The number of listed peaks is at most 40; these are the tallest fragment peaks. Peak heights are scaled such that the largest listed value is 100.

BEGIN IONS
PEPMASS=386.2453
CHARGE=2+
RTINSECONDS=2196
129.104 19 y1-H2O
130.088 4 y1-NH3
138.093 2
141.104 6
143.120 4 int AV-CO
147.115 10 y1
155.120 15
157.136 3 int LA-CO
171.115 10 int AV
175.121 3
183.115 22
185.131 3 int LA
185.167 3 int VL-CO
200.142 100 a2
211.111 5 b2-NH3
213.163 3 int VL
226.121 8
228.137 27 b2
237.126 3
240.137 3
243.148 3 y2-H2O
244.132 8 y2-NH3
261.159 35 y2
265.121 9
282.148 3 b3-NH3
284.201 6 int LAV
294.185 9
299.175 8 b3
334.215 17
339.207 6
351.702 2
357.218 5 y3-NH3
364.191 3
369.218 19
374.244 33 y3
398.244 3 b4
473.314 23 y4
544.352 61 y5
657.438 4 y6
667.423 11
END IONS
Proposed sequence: NLAVLNK
Match probability: 0.99
PTMs: none
Share of listed intensity explained: 74%
Backbone bonds with an ion: 6 of 6
Measured neutral mass: 770.476 Da
Residues whose order the peaks leave open: none

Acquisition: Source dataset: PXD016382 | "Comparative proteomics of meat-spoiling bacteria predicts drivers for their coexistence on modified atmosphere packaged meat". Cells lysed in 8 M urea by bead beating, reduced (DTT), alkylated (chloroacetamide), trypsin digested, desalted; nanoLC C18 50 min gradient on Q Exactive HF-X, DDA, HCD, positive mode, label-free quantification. Sample conditions: material: bacterial cells; medium: meat simulation medium; time: exponential growth phase. Proteins were proteolysed with trypsin. The instrument was Q Exactive HF-X, and the fragmentation method was HCD.